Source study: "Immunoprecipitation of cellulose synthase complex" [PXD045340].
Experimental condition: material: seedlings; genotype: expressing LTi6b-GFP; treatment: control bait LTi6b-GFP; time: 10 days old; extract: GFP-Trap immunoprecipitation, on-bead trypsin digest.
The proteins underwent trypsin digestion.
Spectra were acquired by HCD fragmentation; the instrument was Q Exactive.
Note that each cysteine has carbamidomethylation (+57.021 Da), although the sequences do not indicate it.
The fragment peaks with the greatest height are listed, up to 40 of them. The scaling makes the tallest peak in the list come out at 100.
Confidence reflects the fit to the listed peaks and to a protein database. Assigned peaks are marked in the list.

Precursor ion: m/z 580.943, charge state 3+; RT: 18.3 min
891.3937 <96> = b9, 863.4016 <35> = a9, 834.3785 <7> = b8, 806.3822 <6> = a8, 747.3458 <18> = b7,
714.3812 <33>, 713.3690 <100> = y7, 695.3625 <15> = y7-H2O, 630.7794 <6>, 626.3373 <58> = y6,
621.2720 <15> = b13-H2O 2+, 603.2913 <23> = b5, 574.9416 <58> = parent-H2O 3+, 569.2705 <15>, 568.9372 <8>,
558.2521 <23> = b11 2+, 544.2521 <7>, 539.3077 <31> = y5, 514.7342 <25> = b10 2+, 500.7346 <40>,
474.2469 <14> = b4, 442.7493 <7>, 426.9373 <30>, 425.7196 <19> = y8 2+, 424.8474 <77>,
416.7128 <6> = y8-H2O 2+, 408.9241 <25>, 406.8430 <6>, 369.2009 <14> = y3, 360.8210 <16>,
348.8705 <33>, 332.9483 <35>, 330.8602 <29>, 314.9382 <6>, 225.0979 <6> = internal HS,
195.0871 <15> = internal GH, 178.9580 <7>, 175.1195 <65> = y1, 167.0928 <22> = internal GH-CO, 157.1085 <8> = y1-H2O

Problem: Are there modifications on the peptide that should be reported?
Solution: No, none.

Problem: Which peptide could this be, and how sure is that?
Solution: RGPYESGSGHSSGLGHR
Conf.: very high

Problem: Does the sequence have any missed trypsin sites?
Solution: Uncut after R1; total 1.